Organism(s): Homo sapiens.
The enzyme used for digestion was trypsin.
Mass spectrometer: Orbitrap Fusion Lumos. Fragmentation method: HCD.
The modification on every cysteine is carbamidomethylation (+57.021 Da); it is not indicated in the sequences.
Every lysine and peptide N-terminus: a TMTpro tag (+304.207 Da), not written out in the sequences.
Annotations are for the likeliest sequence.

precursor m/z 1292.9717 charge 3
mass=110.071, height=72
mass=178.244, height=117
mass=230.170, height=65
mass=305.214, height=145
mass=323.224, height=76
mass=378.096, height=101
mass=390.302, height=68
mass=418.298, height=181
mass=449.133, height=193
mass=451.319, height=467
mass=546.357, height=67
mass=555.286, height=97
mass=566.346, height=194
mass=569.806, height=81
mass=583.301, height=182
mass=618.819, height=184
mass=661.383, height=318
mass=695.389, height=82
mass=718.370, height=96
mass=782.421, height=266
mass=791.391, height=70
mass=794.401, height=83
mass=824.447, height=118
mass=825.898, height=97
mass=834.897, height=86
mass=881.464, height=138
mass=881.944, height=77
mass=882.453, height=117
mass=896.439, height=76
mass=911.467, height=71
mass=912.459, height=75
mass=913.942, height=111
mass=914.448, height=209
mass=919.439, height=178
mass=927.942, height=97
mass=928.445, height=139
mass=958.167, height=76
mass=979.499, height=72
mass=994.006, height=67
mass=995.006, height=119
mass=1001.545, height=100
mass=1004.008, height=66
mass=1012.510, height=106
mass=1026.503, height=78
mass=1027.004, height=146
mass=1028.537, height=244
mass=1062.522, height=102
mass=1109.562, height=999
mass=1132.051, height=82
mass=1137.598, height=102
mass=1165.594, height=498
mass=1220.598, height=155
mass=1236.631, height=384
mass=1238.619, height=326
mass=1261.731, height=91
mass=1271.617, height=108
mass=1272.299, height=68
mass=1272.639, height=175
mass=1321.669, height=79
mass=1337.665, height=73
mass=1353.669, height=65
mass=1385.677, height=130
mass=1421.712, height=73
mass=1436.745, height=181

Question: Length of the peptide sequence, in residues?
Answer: The peptide has 29 residues.

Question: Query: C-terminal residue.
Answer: Residue: lysine (K).

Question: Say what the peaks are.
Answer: {"y1 +K": 451.319, "y2 +D": 566.346, "y3 +E": 695.389, "y4 +S": 782.421, "y5 +E": 911.467, "y6 +T": 1012.510, "y7 +P": 1109.562, "y7++": 555.286, "y9 +VE": 1337.665, "b1 +L": 418.298, "b2 +Q": 546.357, "b3 +D": 661.383, "b4 +Y": 824.447, "b5 +G": 881.464, "b6 +F": 1028.537, "b7 +H": 1165.594, "b7++": 583.301, "b8 +A": 1236.631, "b8++": 618.819, "b11++ +PTM[Oxidation]": 791.391, "b12++ +S": 834.897, "b13++ +W": 927.942, "y8-H2O": 1220.598, "b12-H2O++": 825.898, "b18-NH3++": 1132.051, "a1": 390.302, "a7": 1137.598, "imm. H": 110.071, "intact tag": 305.214, "b13++ isotope": 928.445}

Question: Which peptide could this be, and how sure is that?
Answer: LQDYGFHAPTM[Oxidation]SWPVAGTLM[Oxidation]VEPTESEDK
Assignment confidence: 99%

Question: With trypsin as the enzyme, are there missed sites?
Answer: None were missed.

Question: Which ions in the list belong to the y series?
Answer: y1, y2, y3, y4, y5, y6, y7 and y9.

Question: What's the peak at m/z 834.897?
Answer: That's b12++ at m/z 834.897, in other words the first 12 residues (LQDYGFHAPTMS), charge 2+.